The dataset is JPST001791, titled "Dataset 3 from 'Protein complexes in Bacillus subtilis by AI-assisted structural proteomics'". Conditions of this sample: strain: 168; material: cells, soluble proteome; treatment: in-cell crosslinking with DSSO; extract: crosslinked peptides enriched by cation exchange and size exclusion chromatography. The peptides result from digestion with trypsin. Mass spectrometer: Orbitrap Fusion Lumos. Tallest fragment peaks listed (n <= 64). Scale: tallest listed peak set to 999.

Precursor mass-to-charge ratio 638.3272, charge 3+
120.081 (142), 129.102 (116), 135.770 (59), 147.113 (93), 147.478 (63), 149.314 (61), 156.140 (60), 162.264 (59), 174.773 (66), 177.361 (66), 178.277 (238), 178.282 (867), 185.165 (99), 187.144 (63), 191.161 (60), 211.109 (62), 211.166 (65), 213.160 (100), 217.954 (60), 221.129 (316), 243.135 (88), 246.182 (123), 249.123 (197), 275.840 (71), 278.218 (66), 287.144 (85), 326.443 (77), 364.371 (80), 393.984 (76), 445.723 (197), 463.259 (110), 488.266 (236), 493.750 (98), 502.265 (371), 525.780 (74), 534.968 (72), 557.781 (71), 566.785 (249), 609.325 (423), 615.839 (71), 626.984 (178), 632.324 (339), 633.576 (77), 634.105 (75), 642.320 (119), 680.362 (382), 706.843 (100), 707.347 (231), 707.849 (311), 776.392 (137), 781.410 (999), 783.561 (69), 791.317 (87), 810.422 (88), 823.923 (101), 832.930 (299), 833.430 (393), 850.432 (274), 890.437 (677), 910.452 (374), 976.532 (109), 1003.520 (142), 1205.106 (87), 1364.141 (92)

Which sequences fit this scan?
TFLREENLETAFSEVK
Confidence in the match: 99%
Lower-ranked matches: none found

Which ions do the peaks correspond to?
| m/z | ion |
|---|---|
| 120.081 | F immonium |
| 129.102 | y1-H2O |
| 147.113 | y1 |
| 221.129 | a2 |
| 243.135 | int. LE |
| 246.182 | y2 |
| 249.123 | b2 |
| 445.723 | b7++ |
| 493.750 | b8-NH3++ |
| 502.265 | b8++ |
| 557.781 | b9-H2O++ |
| 566.785 | b9++ |
| 609.325 | y5 |
| 632.324 | precursor-H2O+++ |
| 680.362 | y6 |
| 776.392 | b6 |
| 781.410 | y7 |
| 823.923 | y14-H2O++ |
| 832.930 | y14++ |
| 833.430 | y14++ isotope |
| 890.437 | b7 |
| 910.452 | y8 |
| 1003.520 | b8 |

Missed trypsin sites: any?
The peptide has 1, after R4.